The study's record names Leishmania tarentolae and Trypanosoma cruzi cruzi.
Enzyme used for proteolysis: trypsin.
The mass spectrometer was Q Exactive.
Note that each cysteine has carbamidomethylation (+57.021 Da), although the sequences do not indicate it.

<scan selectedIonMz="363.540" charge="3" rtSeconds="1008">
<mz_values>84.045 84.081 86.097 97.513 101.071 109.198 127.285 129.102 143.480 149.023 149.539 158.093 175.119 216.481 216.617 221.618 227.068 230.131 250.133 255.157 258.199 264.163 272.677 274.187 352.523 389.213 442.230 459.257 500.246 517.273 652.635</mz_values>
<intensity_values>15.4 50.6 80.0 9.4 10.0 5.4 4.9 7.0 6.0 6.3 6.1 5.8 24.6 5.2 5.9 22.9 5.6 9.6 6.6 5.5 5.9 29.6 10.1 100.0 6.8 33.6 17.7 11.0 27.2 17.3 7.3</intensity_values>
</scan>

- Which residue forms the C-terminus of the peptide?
  R = arginine.

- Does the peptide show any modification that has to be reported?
  No, there is none to report.

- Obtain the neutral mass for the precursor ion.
  1087.598 Da. Working: subtract the proton mass 1.00728 from the m/z, then multiply by 3.

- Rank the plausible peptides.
  #1 KKSDIQDVR - 0.99

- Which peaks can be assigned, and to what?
  - Q-NH3 immonium, 84.05
- K-NH3 immonium, 84.08
- L/I immonium, 86.10
- Q immonium, 101.07
- b2^2, 129.10
- y1-NH3, 158.09
- y1, 175.12
- b4-NH3^2, 221.62
- b4^2, 230.13
- y4-H2O^2, 250.13
- y2, 274.19
- y3, 389.21
- b4-NH3, 442.23
- b4, 459.26
- y4-NH3, 500.25
- y4, 517.27

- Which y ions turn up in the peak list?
  y1, y2, y3 and y4.

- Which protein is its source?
  Pyruvate dehydrogenase E1 component subunit alpha (C3747_2g671, O96865, Trypanosoma cruzi), residues 294 to 302; number of other genes with the same peptide: 4.

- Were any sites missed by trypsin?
  2, after K1 and K2.

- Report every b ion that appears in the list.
  b2 and b4.